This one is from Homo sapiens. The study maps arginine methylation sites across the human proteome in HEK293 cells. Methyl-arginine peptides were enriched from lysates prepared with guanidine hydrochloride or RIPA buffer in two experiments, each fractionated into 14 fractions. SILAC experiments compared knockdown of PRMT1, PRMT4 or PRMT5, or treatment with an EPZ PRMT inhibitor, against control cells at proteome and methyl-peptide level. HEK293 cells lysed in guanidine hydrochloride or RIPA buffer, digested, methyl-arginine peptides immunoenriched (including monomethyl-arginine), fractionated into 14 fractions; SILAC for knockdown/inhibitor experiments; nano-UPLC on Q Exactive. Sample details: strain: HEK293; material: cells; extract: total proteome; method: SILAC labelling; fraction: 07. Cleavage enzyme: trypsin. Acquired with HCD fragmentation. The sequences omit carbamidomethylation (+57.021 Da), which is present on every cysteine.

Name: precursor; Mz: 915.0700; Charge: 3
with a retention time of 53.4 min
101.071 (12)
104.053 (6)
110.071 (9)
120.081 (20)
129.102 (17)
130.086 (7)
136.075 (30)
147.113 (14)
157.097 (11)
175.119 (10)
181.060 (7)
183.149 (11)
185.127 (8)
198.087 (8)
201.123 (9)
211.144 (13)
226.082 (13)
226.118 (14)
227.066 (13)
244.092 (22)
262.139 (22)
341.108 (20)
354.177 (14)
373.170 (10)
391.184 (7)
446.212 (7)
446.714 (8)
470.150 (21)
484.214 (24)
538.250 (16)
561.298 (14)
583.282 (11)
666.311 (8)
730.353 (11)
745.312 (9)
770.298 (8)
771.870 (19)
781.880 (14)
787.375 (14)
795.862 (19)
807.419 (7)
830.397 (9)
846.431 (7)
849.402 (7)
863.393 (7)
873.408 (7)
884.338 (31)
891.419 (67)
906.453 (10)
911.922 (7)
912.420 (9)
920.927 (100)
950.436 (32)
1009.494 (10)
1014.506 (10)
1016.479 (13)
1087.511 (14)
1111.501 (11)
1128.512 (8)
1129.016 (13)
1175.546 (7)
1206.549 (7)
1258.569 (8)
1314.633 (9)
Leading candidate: QDNESNVDPRDDVFGYPQQFEDK as its M+1 isotope
Assignment confidence: good
Intensity explained: 67%
Bonds covered: 11 of 22
Protein match: Ubiquitin carboxyl-terminal hydrolase 9X (USP9X, Q93008)
Residues: 1605-1627
Species: Homo sapiens
Precursor neutral mass: 2742.188 Da (M+1 peak)
Order not fixed by the main ion series: Q1-D2, N3-E4, S5-D8, P9-V13, G15-Y16, P17-Q18
Assigned peaks: 147.113 y1 +K, 262.139 y2 +D, 391.184 y3 +E, 538.250 y4 +F, 666.311 y5 +Q, 891.419 y7 +PQ, 446.212 y7^2, 1111.501 y9 +GY, 1258.569 y10 +F, 920.927 y15^2, 1128.512 y19^2, 244.092 b2 +QD, 129.102 y1-H2O, 130.086 y1-NH3, 373.170 y3-H2O, 873.408 y7-H2O, 863.393 y14-H2O^2, 911.922 y15-H2O^2, 912.420 y15-NH3^2, 226.082 b2-H2O, 227.066 b2-NH3, 341.108 b3-NH3, 470.150 b4-NH3, 770.298 b7-NH3, 884.338 b8-H2O, 101.071 a1, 226.118 int(PQ), 354.177 int(PQQ), 484.214 int(DPRD), 583.282 int(PRDDV), 730.353 int(PRDDVF), 745.312 int(PQQFED), 120.081 immonium F, 136.075 immonium Y, 446.714 y7^2 isotope, 1129.016 y19^2 isotope